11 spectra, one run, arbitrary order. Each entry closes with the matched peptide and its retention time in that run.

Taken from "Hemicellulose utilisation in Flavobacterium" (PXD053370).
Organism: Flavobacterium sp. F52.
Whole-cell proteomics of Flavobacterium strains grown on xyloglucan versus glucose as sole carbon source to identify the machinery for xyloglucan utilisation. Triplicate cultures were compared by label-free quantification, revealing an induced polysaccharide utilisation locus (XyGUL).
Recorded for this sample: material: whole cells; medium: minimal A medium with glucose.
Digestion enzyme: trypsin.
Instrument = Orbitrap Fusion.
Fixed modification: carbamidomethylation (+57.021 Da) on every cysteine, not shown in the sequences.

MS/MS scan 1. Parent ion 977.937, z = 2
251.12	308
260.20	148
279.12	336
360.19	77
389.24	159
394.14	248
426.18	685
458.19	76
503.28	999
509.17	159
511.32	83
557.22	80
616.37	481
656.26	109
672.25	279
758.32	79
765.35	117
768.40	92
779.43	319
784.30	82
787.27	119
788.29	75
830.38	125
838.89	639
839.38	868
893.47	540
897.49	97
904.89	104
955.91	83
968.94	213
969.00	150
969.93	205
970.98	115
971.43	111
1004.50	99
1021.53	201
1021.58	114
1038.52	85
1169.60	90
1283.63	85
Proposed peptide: FMFMDDFQNYINELK
ID confidence: near certain, 99%
Peaks accounted for: a2+ 251.12 | y2+ 260.20 | b2+ 279.12 | y3+ 389.24 | FMD internal 394.14 | b3+ 426.18 | y4+ 503.28 | FMDD internal 509.17 | b4+ 557.22 | y5+ 616.37 | b5+ 672.25 | y12++ 765.35 | y6+ 779.43 | b6+ 787.27 | y13-NH3++ 830.38 | y13++ 838.89 | y13++ 13C 839.38 | y7+ 893.47 | p-H2O++ 968.94 | y8-NH3+ 1004.50 | y8+ 1021.53 | y10+ 1283.63
Recorded at 45.3 min

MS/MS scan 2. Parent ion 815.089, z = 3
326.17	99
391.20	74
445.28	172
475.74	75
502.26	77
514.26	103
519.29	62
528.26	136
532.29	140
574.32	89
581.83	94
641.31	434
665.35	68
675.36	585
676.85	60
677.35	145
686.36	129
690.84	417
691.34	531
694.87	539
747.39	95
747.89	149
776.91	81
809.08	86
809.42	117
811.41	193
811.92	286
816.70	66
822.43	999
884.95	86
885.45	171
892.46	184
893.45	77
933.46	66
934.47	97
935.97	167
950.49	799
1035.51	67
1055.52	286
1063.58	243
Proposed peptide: INYKPFEYPEVLQFTEAINK
ID confidence: near certain, 99%
Peaks accounted for: PEV internal 326.17 | b3+ 391.20 | y4+ 445.28 | y8++ 475.74 | b4-NH3+ 502.26 | b4+ 519.29 | b8++ 528.26 | y9++ 532.29 | y5+ 574.32 | y10++ 581.83 | b10++ 641.31 | y6+ 675.36 | y12-NH3++ 686.36 | b11++ 690.84 | b11++ 13C 691.34 | y12++ 694.87 | b12++ 747.39 | b12++ 13C 747.89 | p-H2O+++ 809.08 | p-NH3+++ 809.42 | b13++ 811.41 | b13++ 13C 811.92 | y7+ 822.43 | b14++ 884.95 | b14++ 13C 885.45 | b7+ 892.46 | y8-NH3+ 933.46 | y8+ 950.49 | b17++ 1035.51 | b8+ 1055.52 | y9+ 1063.58
Recorded at 42.2 min

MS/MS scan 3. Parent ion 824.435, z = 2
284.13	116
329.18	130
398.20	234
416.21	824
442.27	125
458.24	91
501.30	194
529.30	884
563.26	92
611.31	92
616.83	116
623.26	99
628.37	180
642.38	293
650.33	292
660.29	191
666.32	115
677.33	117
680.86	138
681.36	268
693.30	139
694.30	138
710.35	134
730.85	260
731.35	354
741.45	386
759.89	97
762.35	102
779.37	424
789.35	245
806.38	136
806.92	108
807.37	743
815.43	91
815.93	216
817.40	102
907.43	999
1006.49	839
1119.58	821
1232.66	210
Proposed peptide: LSSQILVQENDFVR
ID confidence: near certain, 99%
Peaks accounted for: SQI internal 329.18 | b4-H2O+ 398.20 | b4+ 416.21 | SQIL internal 442.27 | a5+ 501.30 | b5+ 529.30 | y10++ 616.83 | b6+ 642.38 | y5+ 650.33 | y11++ 680.86 | b7+ 741.45 | y6+ 779.37 | p-H2O++ 815.43 | p-NH3++ 815.93 | y7+ 907.43 | y8+ 1006.49 | y9+ 1119.58 | y10+ 1232.66
Recorded at 36.0 min

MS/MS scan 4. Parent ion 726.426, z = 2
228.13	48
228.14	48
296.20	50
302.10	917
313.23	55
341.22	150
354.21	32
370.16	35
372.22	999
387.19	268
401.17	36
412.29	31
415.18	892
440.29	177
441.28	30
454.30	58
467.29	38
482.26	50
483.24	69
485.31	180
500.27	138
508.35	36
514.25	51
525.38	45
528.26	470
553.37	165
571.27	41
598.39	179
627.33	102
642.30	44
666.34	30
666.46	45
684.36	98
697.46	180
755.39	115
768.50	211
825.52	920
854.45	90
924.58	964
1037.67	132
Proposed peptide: DADLIVGAVLIPGAK
ID confidence: near certain, 99%
Peaks accounted for: VGA internal 228.13 | b3+ 302.10 | IVGA internal 341.22 | y4-H2O+ 354.21 | y4+ 372.22 | a4+ 387.19 | b4+ 415.18 | y5+ 485.31 | a5+ 500.27 | b5+ 528.26 | y6+ 598.39 | b6+ 627.33 | b7-H2O+ 666.34 | b7+ 684.36 | y7+ 697.46 | b8+ 755.39 | y8+ 768.50 | y9+ 825.52 | b9+ 854.45 | y10+ 924.58 | y11+ 1037.67
Recorded at 42.6 min

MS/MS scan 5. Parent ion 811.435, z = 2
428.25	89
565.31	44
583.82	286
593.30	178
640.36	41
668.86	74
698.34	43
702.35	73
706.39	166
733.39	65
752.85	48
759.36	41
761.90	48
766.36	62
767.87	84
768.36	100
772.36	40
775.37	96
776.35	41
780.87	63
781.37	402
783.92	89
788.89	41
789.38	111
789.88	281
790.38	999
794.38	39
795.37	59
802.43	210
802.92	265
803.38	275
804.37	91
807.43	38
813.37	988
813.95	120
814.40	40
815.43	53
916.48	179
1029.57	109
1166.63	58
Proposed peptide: VGEGIHLTLNENAVR
ID confidence: near certain, 99%
Peaks accounted for: y10++ 583.82 | b6+ 593.30 | y11++ 640.36 | y12++ 668.86 | y6+ 702.35 | b7+ 706.39 | y13++ 733.39 | y14++ 761.90 | p-H2O++ 802.43 | p-NH3++ 802.92 | b8+ 807.43 | y7+ 815.43 | y8+ 916.48 | y9+ 1029.57 | y10+ 1166.63
Recorded at 29.2 min

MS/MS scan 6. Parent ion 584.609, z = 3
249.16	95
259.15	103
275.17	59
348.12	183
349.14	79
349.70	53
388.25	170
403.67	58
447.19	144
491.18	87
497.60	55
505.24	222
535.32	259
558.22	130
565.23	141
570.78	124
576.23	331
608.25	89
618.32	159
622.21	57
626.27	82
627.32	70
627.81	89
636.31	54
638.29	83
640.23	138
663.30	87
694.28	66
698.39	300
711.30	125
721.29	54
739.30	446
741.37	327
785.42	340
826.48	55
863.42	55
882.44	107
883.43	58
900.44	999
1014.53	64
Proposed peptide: TDMVEYIDSYFLQK
ID confidence: near certain, 99%
Peaks accounted for: y2+ 275.17 | b3+ 348.12 | y5++ 349.70 | y3+ 388.25 | b4+ 447.19 | y4+ 535.32 | b5-H2O+ 558.22 | b5+ 576.23 | y5+ 698.39 | a6+ 711.30 | b6-H2O+ 721.29 | b6+ 739.30 | y6+ 785.42 | y7-H2O+ 882.44 | y7+ 900.44
Recorded at 44.7 min

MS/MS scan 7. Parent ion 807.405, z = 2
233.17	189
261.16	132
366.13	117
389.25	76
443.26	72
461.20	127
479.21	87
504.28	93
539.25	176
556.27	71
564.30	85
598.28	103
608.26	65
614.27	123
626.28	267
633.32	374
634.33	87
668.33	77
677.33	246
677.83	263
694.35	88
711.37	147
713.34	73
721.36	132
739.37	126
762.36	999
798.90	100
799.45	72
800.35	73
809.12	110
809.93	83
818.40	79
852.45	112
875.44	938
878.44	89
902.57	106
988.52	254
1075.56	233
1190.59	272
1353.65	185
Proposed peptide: FIYDSLIEEDTLR
ID confidence: near certain, 99%
Peaks accounted for: a2+ 233.17 | b2+ 261.16 | y3+ 389.25 | IYDS internal 479.21 | y4+ 504.28 | b4+ 539.25 | a5+ 598.28 | b5+ 626.28 | y5+ 633.32 | y11-H2O++ 668.33 | y11++ 677.33 | y11++ 13C 677.83 | a6+ 711.37 | b6-H2O+ 721.36 | b6+ 739.37 | y6+ 762.36 | p-NH3++ 798.90 | b7+ 852.45 | y7+ 875.44 | y8+ 988.52 | y9+ 1075.56 | y10+ 1190.59 | y11+ 1353.65
Recorded at 40.8 min

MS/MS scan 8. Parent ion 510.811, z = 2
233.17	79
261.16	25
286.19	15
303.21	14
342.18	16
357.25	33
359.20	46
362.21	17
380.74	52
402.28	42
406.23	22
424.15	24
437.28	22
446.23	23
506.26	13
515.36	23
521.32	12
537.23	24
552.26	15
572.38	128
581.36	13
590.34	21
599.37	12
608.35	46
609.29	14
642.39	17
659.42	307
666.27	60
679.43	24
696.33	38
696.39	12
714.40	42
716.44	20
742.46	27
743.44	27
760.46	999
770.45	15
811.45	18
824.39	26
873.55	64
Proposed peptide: FITSGIVKR
ID confidence: near certain, 99%
Peaks accounted for: a2+ 233.17 | b2+ 261.16 | y2-NH3+ 286.19 | y2+ 303.21 | b3+ 362.21 | y7++ 380.74 | y3+ 402.28 | y8++ 437.28 | b5+ 506.26 | y4+ 515.36 | y5+ 572.38 | y6-NH3+ 642.39 | y6+ 659.42 | y7-H2O+ 742.46 | y7-NH3+ 743.44 | y7+ 760.46 | y8+ 873.55
Recorded at 20.2 min

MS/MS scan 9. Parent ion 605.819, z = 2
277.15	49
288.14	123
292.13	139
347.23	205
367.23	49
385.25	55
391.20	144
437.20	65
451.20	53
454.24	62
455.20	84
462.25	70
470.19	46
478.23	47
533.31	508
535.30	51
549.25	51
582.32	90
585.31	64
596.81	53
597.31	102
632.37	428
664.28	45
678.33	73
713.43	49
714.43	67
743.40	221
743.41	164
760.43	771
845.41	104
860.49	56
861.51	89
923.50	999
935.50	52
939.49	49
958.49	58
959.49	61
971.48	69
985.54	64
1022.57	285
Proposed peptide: GMVYQVWSLK
ID confidence: near certain, 99%
Peaks accounted for: b3+ 288.14 | YQ internal 292.13 | y3+ 347.23 | VYQ internal 391.20 | b4+ 451.20 | y7++ 462.25 | y4+ 533.31 | p-H2O++ 596.81 | y5+ 632.37 | b6+ 678.33 | y6-NH3+ 743.41 | y6+ 760.43 | y7+ 923.50 | y8+ 1022.57
Recorded at 38.8 min

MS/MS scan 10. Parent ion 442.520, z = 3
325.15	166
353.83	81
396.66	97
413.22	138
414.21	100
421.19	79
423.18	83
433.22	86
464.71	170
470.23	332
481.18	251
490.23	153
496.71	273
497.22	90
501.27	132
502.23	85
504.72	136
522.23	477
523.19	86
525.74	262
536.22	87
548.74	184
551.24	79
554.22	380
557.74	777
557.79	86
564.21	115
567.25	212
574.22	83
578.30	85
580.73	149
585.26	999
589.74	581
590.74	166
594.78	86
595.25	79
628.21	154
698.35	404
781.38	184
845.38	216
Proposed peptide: FADM[Oxidation]M[Oxidation]IDGHEK
ID confidence: near certain, 99%
Peaks accounted for: y3+ 413.22 | p-CH4SO+++ 421.19 | y8-CH4SO++ 464.71 | y4+ 470.23 | b4+ 481.18 | y8++ 496.71 | y9-CH4SO++ 522.23 | y9++ 554.22 | y10-CH4SO++ 557.74 | b5-CH4SO+ 564.21 | y5-H2O+ 567.25 | y10-H2O++ 580.73 | y5+ 585.26 | y10++ 589.74 | b5+ 628.21 | y6+ 698.35 | y7-CH4SO+ 781.38 | y7+ 845.38
Recorded at 14.2 min

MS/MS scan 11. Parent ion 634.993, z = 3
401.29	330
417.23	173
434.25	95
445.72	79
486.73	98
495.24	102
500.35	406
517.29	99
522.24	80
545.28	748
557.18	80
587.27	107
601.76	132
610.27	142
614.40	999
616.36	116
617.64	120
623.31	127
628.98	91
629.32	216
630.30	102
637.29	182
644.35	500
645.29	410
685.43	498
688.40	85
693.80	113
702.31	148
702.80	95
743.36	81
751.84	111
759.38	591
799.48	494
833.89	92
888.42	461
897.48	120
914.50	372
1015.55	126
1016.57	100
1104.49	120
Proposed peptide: RPYQVDETDNANVLLR
ID confidence: near certain, 99%
Peaks accounted for: y3+ 401.29 | b3+ 417.23 | b8++ 495.24 | y4+ 500.35 | a4+ 517.29 | b4+ 545.28 | y5+ 614.40 | a5+ 616.36 | p-NH3+++ 629.32 | b5+ 644.35 | b11++ 645.29 | y6+ 685.43 | b12-NH3++ 693.80 | b12++ 702.31 | b13++ 751.84 | b6+ 759.38 | y7+ 799.48 | b7+ 888.42 | y8-NH3+ 897.48 | y8+ 914.50 | y9+ 1015.55 | b9+ 1104.49
Recorded at 27.3 min